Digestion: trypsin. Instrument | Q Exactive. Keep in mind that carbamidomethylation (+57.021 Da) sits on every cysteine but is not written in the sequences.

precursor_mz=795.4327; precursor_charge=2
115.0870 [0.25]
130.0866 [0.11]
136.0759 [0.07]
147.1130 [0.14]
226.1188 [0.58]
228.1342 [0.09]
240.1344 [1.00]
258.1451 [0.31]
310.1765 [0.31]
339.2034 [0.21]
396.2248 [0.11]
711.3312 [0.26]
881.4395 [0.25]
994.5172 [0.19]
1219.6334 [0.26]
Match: GSLLPQLGLGASADYK
Est. probability: 0.90
Modified residues: none
Elemental formula: C71H116N18O23
Monoisotopic mass: 1588.8461 Da
Share of listed intensity explained: 94%
Bond coverage: 7 of 15
Measured neutral mass: 1588.851 Da
Residues whose order the peaks leave open: G1-L3, P5-Q6, G8-L9, G10-D14
Labelled peaks: y1-NH3 (130.09), Y immonium (136.08), y1 (147.11), int(PQ) (226.12), int(GLG) (228.13), b3-H2O (240.13), b3 (258.15), y2 (310.18), int(LPQ) (339.20), int(PQLG) (396.22), y7 (711.33), y9 (881.44), y10 (994.52), y12 (1219.63)